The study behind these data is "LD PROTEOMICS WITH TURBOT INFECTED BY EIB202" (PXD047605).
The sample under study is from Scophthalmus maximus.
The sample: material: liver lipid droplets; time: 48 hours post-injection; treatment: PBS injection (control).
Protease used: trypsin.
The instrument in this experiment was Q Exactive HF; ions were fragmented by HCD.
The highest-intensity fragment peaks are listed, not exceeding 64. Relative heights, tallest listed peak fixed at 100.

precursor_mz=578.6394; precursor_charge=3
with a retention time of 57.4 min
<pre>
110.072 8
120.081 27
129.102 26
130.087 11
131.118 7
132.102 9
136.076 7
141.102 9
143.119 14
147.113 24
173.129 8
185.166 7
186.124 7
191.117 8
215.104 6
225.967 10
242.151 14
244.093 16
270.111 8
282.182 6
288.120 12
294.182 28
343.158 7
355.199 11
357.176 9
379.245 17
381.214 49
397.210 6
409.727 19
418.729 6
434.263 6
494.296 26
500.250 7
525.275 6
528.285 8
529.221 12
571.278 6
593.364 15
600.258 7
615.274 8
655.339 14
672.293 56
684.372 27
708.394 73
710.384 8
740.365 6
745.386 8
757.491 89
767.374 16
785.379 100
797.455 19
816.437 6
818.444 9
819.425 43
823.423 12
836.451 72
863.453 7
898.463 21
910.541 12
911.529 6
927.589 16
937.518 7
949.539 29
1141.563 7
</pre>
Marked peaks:
mz,ion
147.113,y1
294.182,y2
381.214,y3
494.296,y4
593.364,y5
708.394,y6
836.451,y7
418.729,y7^2+
949.539,y8
186.124,b1
500.250,b4
615.274,b5
672.293,b6
785.379,b7
898.463,b8
1141.563,b10
571.278,b10^2+
129.102,y1-18
130.087,y1-17
818.444,y7-18
819.425,y7-17
409.727,y7-18^2+
120.081,b2-18^2+
767.374,b7-18
215.104,internal-DV
242.151,internal-LQ
244.093,internal-QD
357.176,internal-LQD
Proposed peptides: {"[Carbamidomethyl]-KAQDDGLLQDVISFK": 0.60, "K[Carbamidomethyl]AQDDGLLQDVISFK": 0.20}